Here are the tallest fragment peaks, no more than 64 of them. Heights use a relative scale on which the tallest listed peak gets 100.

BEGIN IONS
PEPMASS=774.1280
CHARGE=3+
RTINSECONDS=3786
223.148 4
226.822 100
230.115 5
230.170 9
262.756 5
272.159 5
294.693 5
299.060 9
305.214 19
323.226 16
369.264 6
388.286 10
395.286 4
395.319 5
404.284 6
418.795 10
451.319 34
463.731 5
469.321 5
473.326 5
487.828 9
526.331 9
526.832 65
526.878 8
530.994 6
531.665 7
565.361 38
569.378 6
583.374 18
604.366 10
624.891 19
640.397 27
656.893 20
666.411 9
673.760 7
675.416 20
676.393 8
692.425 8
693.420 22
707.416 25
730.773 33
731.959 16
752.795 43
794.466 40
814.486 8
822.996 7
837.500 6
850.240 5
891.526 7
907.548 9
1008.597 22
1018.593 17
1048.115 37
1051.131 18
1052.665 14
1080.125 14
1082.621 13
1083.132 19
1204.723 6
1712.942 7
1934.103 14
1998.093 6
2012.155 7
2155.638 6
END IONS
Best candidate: [+304.2071]-K[+304.2071]VTDLM[+15.9949]TLTQNK[+304.2071]
Estimated confidence: high
Calculated monoisotopic mass: 2319.3654 Da
Precursor error: -1.4 ppm
Bonds covered: 11 of 11
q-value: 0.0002
From protein: Uncharacterized protein (Bd0161, Q6MRC7)
Species: Bdellovibrio bacteriovorus
Peak annotations: 451.32 -> y1; 565.36 -> y2; 693.42 -> y3; 794.47 -> y4; 907.55 -> y5; 1008.60 -> y6; 369.26 -> b1 2+; 418.80 -> b2 2+; 469.32 -> b3 2+; 1052.67 -> b4; 526.83 -> b4 2+; 583.37 -> b5 2+; 656.89 -> b6 2+; 707.42 -> b7 2+; 814.49 -> b9 2+; 676.39 -> y3-NH3; 1204.72 -> y8-CH4SO; 752.80 -> precursor-CH4SO 3+; 305.21 -> whole tag

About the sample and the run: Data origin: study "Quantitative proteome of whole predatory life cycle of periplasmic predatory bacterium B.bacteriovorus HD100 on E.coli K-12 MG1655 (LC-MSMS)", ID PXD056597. The material is from Bdellovibrio bacteriovorus HD100. The protein sample was treated with trypsin for digestion. Measured on Orbitrap Fusion Lumos.